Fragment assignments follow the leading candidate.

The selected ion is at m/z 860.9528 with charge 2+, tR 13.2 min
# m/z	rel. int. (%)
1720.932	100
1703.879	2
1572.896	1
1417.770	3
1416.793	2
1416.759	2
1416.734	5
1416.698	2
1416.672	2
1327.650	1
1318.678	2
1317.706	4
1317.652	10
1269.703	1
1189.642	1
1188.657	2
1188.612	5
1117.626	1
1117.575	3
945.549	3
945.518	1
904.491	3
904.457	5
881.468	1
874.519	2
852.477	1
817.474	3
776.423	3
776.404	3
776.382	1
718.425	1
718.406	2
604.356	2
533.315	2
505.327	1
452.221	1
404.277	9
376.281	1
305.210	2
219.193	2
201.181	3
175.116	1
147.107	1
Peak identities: 175.116 y1, 305.210 whole tag, 376.281 a1, 404.277 b1, 452.221 y3, 505.327 a2, 533.315 b2, 604.356 b3, 718.406 b4, 776.404 y6, 817.474 b5, 904.457 y8, 945.518 b7, 1117.575 y10, 1188.612 y11, 1269.703 b10, 1317.652 y12
Candidates, best first:
  (+304.21)-VEANVGAPQVNYR: 0.99
Modifications: an iTRAQ 8-plex tag on the N-terminus
Chemical formula: C68[13C]7H121N22[15N]O23
Error: -17.4 ppm
Intensity explained: 26%
Cleavages seen: 8 of 12
Precursor neutral mass: 1719.891 Da
Order not fixed by the main ion series: G6-A7, P8-V10, N11-Y12

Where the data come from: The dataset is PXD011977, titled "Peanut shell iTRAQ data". The sample was obtained from Arachis hypogaea. Recorded for this sample: run type: fraction series; material: shell; extract: high-pH reversed-phase peptide fraction; itraq channels: mixed treatment conditions. Digest: trypsin. Data acquired on TripleTOF 5600.